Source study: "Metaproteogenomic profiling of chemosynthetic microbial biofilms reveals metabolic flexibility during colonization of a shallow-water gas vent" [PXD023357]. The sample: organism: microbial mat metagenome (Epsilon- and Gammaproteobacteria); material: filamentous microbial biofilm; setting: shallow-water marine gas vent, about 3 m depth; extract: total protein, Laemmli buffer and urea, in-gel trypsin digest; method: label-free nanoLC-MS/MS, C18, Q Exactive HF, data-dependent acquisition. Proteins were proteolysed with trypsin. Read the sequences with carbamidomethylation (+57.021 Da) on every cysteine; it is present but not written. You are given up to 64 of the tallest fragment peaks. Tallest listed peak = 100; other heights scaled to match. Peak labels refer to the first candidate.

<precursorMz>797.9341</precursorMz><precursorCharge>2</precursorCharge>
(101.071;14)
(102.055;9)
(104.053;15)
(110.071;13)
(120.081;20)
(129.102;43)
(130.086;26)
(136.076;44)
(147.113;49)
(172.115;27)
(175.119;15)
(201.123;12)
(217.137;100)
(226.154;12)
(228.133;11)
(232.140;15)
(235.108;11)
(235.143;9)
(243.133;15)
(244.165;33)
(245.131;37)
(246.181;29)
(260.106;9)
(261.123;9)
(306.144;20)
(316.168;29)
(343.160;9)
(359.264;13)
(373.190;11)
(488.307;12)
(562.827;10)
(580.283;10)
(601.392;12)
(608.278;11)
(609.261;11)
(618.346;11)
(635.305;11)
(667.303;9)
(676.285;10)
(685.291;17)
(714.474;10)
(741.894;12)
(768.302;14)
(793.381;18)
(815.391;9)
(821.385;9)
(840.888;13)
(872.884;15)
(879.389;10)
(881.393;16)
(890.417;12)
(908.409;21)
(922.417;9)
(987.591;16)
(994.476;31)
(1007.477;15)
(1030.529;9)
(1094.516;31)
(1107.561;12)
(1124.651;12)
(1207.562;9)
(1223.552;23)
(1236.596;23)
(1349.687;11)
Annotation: y1 at 147.113; y2 at 246.181; y3 at 359.264; y4 at 488.307; y5 at 601.392; y6 at 714.474; y8 at 987.591; y9 at 1124.651; y9(2+) at 562.827; b2 at 228.133; b3 at 343.160; b5 at 608.278; b6 at 768.302; b7 at 881.393; b8 at 994.476; b9 at 1107.561; b10 at 1236.596; b11 at 1349.687; y1-H2O at 129.102; y1-NH3 at 130.086; y10-NH3(2+) at 618.346; a5 at 580.283; immonium Q at 101.071; immonium E at 102.055; immonium H at 110.071
Best hit: LNDQHCLILELVK 99%
Elemental formula: C70H119N19O21S
Theoretical neutral mass: 1593.8549 Da
Backbone bonds with an ion: 11 of 12
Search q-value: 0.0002
Measured neutral mass: 1593.854 Da
Order not shown by the fragments: L1-N2